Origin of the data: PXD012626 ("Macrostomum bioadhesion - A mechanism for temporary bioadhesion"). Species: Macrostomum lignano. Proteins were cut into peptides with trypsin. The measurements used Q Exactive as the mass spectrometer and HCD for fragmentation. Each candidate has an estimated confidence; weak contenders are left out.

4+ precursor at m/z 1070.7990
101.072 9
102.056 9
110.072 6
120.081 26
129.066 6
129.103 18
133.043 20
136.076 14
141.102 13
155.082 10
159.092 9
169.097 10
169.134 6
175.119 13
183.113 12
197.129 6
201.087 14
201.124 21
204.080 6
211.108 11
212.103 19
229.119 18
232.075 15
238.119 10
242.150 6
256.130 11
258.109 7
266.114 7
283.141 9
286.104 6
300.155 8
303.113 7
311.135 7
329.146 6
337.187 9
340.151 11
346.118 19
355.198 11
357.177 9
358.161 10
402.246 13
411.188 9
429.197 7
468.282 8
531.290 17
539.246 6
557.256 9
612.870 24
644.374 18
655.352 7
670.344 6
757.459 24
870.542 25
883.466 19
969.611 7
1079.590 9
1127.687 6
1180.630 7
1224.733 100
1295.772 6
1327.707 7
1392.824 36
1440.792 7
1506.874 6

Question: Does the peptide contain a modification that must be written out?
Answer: Reportable modification: yes; carbamidomethylation on C16 and carbamidomethylation on C25.

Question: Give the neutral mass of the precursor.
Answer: The m/z less the proton mass (1.00728), all multiplied by 4, is 4279.167 Da.

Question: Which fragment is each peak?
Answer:
* 101.072 = immonium Q
* 102.056 = a(1)+
* 120.081 = immonium F
* 129.066 = int. GA
* 133.043 = immonium C(cam)
* 141.102 = int. PA-CO
* 155.082 = int. PG
* 169.097 = int. PA
* 169.134 = int. PV-CO
* 175.119 = y(1)+
* 197.129 = int. PV
* 201.087 = int. EA
* 201.124 = a(2)+
* 204.080 = int. AC(cam)-CO
* 211.108 = b(2)-H2O+
* 212.103 = int. NP
* 229.119 = b(2)+
* 232.075 = int. AC(cam)
* 238.119 = int. PGT-H2O
* 242.150 = int. QL
* 256.130 = int. PGT
* 258.109 = int. GAE
* 283.141 = int. ANP
* 300.155 = int. VEA
* 303.113 = int. AAC(cam)
* 311.135 = int. EAQ-H2O
* 329.146 = int. EAQ
* 340.151 = b(3)-H2O+
* 346.118 = int. C(cam)AN
* 355.198 = int. PGTV
* 357.177 = int. LEN
* 358.161 = b(3)+
* 402.246 = y(3)+
* 411.188 = b(4)-H2O+
* 429.197 = b(4)+
* 468.282 = int. PGTVI
* 531.290 = y(4)+
* 539.246 = b(5)-H2O+
* 557.256 = b(5)+
* 612.870 = y(11)++
* 644.374 = y(5)+
* 655.352 = b(12)-H2O++
* 670.344 = b(6)+
* 757.459 = y(6)+
* 870.542 = y(7)+
* 883.466 = b(8)+
* 969.611 = y(8)+
* 1079.590 = b(10)+
* 1127.687 = y(10)+
* 1180.630 = b(11)+
* 1224.733 = y(11)+
* 1295.772 = y(12)+
* 1327.707 = b(12)+
* 1392.824 = y(13)+
* 1440.792 = b(13)+
* 1506.874 = y(14)+

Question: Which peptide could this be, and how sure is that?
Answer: EVEAQLGRPVTFLTDC(cam)VGAEVEAAC(cam)ANPAPGTVILLENLR (very strong, 99%)

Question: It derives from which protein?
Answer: Phosphoglycerate kinase (BOX15_Mlig006091g1, A0A267EWT1), residues 82 to 121 (shared; other genes: 4).

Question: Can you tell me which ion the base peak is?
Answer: For m/z 1224.733, the assignment is y(11)+: the last 11 residues (PGTVILLENLR), charge 1+.

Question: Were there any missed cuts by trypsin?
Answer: It has none.

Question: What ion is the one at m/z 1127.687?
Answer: m/z 1127.687 corresponds to y(10)+, i.e. the last 10 residues (GTVILLENLR), charge 1+.